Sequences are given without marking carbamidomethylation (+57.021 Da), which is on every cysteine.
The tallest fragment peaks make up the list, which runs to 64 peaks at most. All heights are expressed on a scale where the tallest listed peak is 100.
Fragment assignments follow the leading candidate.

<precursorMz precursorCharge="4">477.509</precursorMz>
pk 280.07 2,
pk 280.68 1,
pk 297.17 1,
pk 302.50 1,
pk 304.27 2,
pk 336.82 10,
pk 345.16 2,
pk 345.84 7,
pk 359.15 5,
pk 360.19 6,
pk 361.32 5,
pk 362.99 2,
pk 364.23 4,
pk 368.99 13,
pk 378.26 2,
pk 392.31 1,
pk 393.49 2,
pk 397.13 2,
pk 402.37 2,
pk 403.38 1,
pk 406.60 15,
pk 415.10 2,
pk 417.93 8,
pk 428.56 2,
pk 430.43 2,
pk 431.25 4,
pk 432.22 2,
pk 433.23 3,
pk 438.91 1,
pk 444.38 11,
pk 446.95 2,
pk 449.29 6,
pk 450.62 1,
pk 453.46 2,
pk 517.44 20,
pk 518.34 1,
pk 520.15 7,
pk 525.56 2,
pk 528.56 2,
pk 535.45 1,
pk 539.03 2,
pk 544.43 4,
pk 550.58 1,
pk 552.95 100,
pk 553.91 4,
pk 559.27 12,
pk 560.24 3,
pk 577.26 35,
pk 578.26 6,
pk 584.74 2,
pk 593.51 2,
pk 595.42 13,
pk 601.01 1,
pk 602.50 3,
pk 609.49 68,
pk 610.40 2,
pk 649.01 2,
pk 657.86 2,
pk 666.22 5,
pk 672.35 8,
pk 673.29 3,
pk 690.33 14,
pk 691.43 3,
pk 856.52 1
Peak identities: {"y3 +EER": 433.23, "y4 +S": 520.15, "y5 +G": 577.26, "y6 +L": 690.33, "b7^2": 417.93, "b8^2 +A": 453.46, "b9^2 +Q": 517.44, "b10^2 +A": 552.95, "b10^3": 368.99, "b11^2 +L": 609.49, "b11^3": 406.60, "y3-H2O": 415.10, "y5-H2O": 559.27, "y6-H2O": 672.35, "b8-H2O^2 or b12^3": 444.38, "y5 isotope": 578.26, "y6 isotope": 691.43}
Match: RHDIAQIAQALLGSEER
Assignment confidence: 99%
PTMs: none
Measured neutral mass: 1906.007 Da
Residues the ladder does not order: R1-I7, E15-R17

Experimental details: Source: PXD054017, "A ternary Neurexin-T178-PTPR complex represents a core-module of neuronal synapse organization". Organisms in this study: Mus musculus and Rattus norvegicus. Experimental condition: material: brain membrane fraction; treatment: affinity purification with anti-TAFA1; method: Orbitrap Elite, CID top10. Peptides were generated by digestion with trypsin. Precursors were fragmented using CID. Low-resolution MS/MS; allow 0.5 m/z on fragment masses.